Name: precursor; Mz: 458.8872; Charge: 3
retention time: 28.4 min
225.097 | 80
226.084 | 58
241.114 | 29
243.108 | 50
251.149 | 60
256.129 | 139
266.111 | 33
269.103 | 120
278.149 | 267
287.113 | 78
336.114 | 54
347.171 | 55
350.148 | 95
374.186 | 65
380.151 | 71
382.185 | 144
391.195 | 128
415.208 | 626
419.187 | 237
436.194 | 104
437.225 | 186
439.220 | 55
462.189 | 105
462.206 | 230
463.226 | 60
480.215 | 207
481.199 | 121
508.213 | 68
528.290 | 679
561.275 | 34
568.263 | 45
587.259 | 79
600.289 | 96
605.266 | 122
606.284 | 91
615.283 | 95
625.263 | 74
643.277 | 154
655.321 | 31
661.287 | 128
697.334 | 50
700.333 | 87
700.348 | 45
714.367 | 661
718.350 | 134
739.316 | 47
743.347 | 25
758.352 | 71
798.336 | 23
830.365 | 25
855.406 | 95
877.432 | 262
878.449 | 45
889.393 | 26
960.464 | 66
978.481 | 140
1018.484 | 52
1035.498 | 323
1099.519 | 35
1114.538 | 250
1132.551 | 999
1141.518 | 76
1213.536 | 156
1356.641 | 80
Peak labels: 278.149 -> y2+ +MK | 415.208 -> y3+ +H | 528.290 -> y4+ +I | 714.367 -> y5+ +W | 877.432 -> y6+ +Y | 439.220 -> y6++ | 978.481 -> y7+ +T | 1035.498 -> y8+ +G | 1132.551 -> y9+ +P | 243.108 -> b2+ +QN | 661.287 -> b6+ | 697.334 -> y5-NH3+ | 1018.484 -> y8-NH3+ | 1114.538 -> y9-H2O+ | 615.283 -> y10-NH3++ | 225.097 -> b2-H2O+ | 226.084 -> b2-NH3+ | 380.151 -> b4-NH3+ | 480.215 -> b5-H2O+ | 481.199 -> b5-NH3+ | 643.277 -> b6-H2O+ | 251.149 -> int IH | 256.129 -> int PGT | 269.103 -> int HM | 350.148 -> int YW | 382.185 -> int IHM | 419.187 -> int PGTY | 437.225 -> int WIH | 463.226 -> int YWI | 508.213 -> int GTYW | 568.263 -> int WIHM | 600.289 -> int YWIH | 605.266 -> int PGTYW | 718.350 -> int PGTYWI
Top candidate: QNPGTYWIHMK
Confidence: 99%
PTMs: none
Precursor error: -11.1 ppm
Cleavages seen: 8 of 10
Protein match: Laccase BP76 (A0A0S3AND7)
Termini: one end was not made by the enzyme
Residues whose order the peaks leave open: Q1-N2, M10-K11

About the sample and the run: Sample origin: Neocapritermes taracua. The study determines the structure of the native blue laccase BP76 that termite workers store externally for suicidal colony defence. A single LC-MS/MS run of digested purified protein was used to characterise the modification product of a K189–C292 crosslink and to confirm suspected sequence mutations. Conditions of this sample: material: purified blue laccase BP76 protein; extract: LysC and trypsin digest. Enzyme: trypsin. Mass spectrometer used: timsTOF SCP.